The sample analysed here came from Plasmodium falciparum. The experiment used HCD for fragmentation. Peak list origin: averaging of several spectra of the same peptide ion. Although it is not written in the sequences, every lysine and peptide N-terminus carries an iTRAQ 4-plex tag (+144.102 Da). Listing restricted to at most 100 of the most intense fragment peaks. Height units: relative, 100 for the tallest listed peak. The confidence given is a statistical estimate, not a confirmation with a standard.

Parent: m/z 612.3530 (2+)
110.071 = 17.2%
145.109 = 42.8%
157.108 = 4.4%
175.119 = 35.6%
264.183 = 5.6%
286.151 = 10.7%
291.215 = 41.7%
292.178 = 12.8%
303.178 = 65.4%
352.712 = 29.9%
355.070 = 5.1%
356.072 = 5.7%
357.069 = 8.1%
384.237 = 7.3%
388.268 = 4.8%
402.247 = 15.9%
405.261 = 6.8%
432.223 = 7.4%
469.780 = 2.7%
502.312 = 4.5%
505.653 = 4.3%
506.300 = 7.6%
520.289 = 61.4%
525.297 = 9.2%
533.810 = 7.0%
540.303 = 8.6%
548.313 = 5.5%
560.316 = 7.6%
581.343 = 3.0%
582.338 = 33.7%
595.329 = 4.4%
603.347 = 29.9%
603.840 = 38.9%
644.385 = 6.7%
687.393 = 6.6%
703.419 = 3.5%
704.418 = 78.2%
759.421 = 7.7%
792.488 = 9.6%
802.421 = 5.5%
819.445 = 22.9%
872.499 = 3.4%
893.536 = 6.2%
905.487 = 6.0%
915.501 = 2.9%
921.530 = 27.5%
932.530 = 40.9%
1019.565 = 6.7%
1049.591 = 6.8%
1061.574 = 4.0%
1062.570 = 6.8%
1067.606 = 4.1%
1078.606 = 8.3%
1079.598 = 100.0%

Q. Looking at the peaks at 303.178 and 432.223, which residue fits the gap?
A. The residue mass of glutamate (E) is 129.043, which matches the gap of 129.045.

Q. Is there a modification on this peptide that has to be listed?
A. No modifications to list.

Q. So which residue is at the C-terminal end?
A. Arginine, symbol R.

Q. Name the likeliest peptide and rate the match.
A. FLDKEQR (prob. 0.99)

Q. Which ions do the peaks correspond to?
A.
175.119 y1
303.178 y2
432.223 y3
704.418 y4
352.712 y4++
819.445 y5
932.530 y6
292.178 b1
405.261 b2
520.289 b3
792.488 b4
921.530 b5
1049.591 b6
525.297 b6++
157.108 y1-H2O
286.151 y2-NH3
687.393 y4-NH3
802.421 y5-NH3
915.501 y6-NH3
264.183 a1
893.536 a5
603.347 p-H2O++
603.840 p-NH3++
384.237 int. KE-H2O
402.247 int. KE
145.109 tag ion

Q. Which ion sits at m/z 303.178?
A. m/z: 303.178 | Ion: y2 | Description: the last 2 residues (QR), charge 1+

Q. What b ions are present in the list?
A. b1, b2, b3, b4, b5 and b6.